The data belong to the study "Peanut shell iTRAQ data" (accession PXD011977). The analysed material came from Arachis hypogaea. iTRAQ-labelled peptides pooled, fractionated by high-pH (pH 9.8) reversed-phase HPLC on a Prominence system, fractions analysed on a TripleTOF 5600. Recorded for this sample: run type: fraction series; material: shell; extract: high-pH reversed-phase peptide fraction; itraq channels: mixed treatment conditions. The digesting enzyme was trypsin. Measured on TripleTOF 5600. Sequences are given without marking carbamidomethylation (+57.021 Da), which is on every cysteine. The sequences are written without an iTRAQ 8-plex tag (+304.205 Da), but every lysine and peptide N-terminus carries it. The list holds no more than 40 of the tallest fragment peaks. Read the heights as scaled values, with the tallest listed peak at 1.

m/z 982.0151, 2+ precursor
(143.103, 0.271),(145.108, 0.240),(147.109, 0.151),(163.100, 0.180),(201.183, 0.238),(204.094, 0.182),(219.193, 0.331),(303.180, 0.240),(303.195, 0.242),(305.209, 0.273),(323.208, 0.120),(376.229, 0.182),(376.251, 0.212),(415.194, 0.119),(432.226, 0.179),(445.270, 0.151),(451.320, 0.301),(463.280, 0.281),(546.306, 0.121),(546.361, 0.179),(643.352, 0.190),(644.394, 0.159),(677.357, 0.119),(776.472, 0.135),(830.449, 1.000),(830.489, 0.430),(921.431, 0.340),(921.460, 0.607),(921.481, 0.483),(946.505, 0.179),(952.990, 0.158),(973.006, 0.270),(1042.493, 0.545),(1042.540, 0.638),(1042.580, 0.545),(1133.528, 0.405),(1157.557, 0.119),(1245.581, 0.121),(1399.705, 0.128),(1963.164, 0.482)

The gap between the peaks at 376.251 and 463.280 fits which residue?
gap=87.029; residue=serine (S); residue mass=87.032

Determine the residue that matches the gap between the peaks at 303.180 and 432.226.
Taking the difference yields 129.046, in agreement with glutamate (E), residue mass 129.043.

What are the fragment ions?
303.180 y2, 432.226 y3, 830.449 y6, 1042.540 y8, 1157.557 y9, 376.251 b1, 463.280 b2, 921.460 b6, 1133.528 b8, 415.194 y3-NH3, 445.270 b2-H2O, 973.006 p-H2O++

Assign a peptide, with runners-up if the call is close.
ASTQNDPDWLVEQR
Estimated probability: 99%
Next best: nothing close

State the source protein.
Lysosomal Pro-X carboxypeptidase (Ahy_A01g003312, A0A445ESM2), residues 505 to 518 (shared; other genes: 1).

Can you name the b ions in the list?
b1, b2, b6 and b8.

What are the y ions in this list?
y2, y3, y6, y8 and y9.

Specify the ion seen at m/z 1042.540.
The peak at m/z 1042.540 is y8: the last 8 residues (PDWLVEQR), charge 1+.